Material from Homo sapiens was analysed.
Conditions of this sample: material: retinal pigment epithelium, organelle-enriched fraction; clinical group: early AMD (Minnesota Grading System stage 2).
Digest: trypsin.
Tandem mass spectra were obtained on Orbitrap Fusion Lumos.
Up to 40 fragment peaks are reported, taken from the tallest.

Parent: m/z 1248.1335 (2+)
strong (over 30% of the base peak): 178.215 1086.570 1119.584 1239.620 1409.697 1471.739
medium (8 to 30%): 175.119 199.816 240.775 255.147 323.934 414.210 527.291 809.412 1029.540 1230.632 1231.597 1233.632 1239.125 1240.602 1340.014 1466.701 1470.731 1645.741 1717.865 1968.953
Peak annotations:
y1: 175.119
y11: 1029.540
y12: 1086.570
y16: 1470.731
y21: 1968.953
y23^2: 1119.584
b4: 414.210
b5: 527.291
b14: 1409.697
b15: 1466.701
b18: 1717.865
y2-NH3: 255.147
prec-H2O^2: 1239.125
prec-NH3^2: 1239.620
y16+i: 1471.739
Candidate: AADRLPNLSSPSAEGPPGPPSGPAPR
Reliability: 90%
Also possible: none close
Mods: none
Elemental formula: C107H171N33O36
Calculated monoisotopic mass: 2494.2564 Da
Share of listed intensity explained: 71%